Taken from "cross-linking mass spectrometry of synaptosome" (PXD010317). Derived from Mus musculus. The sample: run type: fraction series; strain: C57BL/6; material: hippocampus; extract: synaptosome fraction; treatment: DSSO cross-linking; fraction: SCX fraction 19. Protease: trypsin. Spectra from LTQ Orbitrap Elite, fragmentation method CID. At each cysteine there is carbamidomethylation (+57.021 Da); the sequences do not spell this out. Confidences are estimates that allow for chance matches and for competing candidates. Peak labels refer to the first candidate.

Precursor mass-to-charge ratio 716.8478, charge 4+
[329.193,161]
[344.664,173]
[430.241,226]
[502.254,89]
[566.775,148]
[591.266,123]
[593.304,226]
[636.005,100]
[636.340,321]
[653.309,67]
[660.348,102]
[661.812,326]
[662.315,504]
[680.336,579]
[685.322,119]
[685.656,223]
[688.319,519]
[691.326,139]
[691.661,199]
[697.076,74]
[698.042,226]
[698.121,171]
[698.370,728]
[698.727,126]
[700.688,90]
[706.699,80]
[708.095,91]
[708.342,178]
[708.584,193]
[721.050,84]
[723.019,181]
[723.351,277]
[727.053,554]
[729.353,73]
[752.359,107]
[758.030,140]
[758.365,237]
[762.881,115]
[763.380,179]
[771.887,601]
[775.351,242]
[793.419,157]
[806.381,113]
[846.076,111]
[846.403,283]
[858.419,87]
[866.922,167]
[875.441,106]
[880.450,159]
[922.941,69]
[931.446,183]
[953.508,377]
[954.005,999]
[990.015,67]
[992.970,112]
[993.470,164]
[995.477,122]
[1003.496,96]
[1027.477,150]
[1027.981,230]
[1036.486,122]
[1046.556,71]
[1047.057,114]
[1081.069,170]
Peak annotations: 329.19 y3 | 430.24 y4 | 593.30 y5 | 680.34 y6 | 793.42 y7 | 880.45 y8 | 771.89 y14^2+ | 866.92 y15^2+ | 931.45 y16^2+ | 995.48 y17^2+ | 875.44 b8 | 1003.50 b9 | 502.25 b9^2+ | 566.78 b10^2+ | 661.81 b11^2+ | 992.97 b17^2+ | 662.32 b17^3+ | 1036.49 b18^2+ | 691.33 b18^3+ | 758.03 b20^3+ | 762.88 y14-18^2+ | 763.38 y14-17^2+ | 858.42 y15-17^2+ | 1027.48 b18-18^2+ | 1027.98 b18-17^2+ | 691.66 b18^3+ isotope | 758.37 b20^3+ isotope | 993.47 b17^2+ isotope
Best candidate: AAHFFSTLQEW[+3.9949]PQTHQASISYTGPR
Confidence: 40%
Not ruled out: none of these (prob. 60%)
Measured neutral mass: 2863.362 Da